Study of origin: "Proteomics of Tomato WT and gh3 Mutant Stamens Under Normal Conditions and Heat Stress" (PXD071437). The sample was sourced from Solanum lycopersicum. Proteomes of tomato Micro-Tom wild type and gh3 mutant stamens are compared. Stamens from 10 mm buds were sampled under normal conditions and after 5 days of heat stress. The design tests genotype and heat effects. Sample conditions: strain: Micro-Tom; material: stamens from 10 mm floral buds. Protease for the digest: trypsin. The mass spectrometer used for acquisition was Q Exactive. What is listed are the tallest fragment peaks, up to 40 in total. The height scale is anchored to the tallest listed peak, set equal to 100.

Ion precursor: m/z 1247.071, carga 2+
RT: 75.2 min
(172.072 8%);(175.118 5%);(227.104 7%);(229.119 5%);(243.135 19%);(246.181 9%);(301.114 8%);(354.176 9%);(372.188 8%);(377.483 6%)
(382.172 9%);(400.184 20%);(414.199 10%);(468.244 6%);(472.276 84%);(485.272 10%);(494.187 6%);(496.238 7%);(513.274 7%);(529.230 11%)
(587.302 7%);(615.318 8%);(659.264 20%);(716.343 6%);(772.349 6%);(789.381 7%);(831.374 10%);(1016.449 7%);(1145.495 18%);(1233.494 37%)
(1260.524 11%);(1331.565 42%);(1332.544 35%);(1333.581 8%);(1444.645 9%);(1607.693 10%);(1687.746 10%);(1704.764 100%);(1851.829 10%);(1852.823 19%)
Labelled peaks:
* 246.18 = y_2 +VK
* 472.28 = y_4 +PE
* 587.30 = y_5 +D
* 716.34 = y_6 +E
* 831.37 = y_7 +D
* 1016.45 = y_9 +NA
* 1145.50 = y_10 +E
* 1260.52 = y_11 +D
* 1331.57 = y_12 +A
* 1444.65 = y_13 +I
* 1607.69 = y_14 +Y
* 1704.76 = y_15 +P
* 1851.83 = y_16 +F
* 243.14 = b_2 +IE
* 414.20 = b_4 +GN
* 513.27 = b_5 +V
* 789.38 = b_7 +EF
* 1687.75 = y_15-17
* 496.24 = b_5-17
* 772.35 = b_7-17
* 485.27 = a_5
* 172.07 = internal-GN
* 227.10 = internal-PE
* 229.12 = internal-VE
* 301.11 = internal-EGN
* 400.18 = internal-EGNV
* 1852.82 = y_16 13C
First choice: IEGNVEFPYIADENADEDPEVK
Estimated probability: 0.99
Next best: none found
Modified residues: none
Source protein: Activator of Hsp90 ATPase AHSA1-like N-terminal domain-containing protein (LOC101256232, A0A3Q7IJV9)
Protein's organism: Solanum lycopersicum
Observed mass: 2492.127 Da
Order taken from the database: I1-E2, G3-N4, N14-A15, P19-E20, V21-K22